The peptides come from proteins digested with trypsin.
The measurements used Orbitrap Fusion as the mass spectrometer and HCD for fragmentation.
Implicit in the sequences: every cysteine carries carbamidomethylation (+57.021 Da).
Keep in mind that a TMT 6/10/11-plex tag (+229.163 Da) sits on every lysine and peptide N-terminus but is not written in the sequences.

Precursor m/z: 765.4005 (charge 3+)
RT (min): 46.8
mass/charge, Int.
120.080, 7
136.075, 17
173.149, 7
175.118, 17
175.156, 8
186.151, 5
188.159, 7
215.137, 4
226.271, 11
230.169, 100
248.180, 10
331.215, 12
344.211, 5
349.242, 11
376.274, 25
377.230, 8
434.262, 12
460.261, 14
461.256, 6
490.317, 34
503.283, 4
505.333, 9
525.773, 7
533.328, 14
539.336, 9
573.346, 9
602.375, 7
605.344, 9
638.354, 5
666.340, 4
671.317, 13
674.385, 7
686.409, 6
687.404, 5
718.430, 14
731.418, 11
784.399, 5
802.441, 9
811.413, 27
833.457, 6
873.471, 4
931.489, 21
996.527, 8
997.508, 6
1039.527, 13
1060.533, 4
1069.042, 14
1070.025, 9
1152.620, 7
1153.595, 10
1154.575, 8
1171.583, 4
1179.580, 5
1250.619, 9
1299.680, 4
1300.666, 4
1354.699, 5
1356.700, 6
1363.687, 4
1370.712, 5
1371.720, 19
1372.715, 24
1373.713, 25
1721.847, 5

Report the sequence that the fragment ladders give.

Since the precursor at m/z 765.4005 has charge 3+, its neutral mass is 2293.180 Da.

y ions read from the C-terminal end; the starting point is water plus a proton (19.018):
y1 175.118: +156.100 = R
y 1179.580: +1004.462 = residues left unassigned
y 1250.619: +71.039 = A
y 1363.687: +113.068 = L/I
y 1721.847: +358.160 = residues left unassigned
What remains between the final y ion and the whole peptide (MH+)? 572.34 = residues left unassigned

The b-ion series, read from the N-terminus, with a start of 1.007 (one proton):
b1 331.215: +330.208 = T with the terminal +229.16
b2 460.261: +129.046 = E
b3 573.346: +113.085 = L/I
b4 674.385: +101.039 = T
b5 731.418: +57.033 = G
b6 802.441: +71.023 = A
b7 931.489: +129.048 = E
b 1373.713: +442.224 = residues left unassigned

Across the two ladders, b 1373.713 to the complement of y 1179.580: 258.10 = maybe E + E
Across the two ladders, b 1373.713 to the complement of y 175.118: 746.36 = residues left unassigned

These singly charged ions give only part of the sequence: TELTGAELA<258.10><746.36>R. L stands for leucine or isoleucine, which have the same mass.

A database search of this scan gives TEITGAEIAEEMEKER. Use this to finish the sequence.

258.10 Da is EE, whose residues add up to 258.085.
746.36 Da is MEK[TMT6plex]E, whose residues add up to 746.384.
Calculated mass 2293.188 Da; observed 2293.180 Da.

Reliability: confident, 99%
Labelled peaks:
175.118  y1+
461.256  y5++
525.773  y6++
1179.580  y7+
1250.619  y8+
1363.687  y9+
1721.847  y13+
331.215  b1+
460.261  b2+
573.346  b3+
674.385  b4+
731.418  b5+
802.441  b6+
931.489  b7+
1373.713  b11+
1060.533  b15++
230.169  tag ion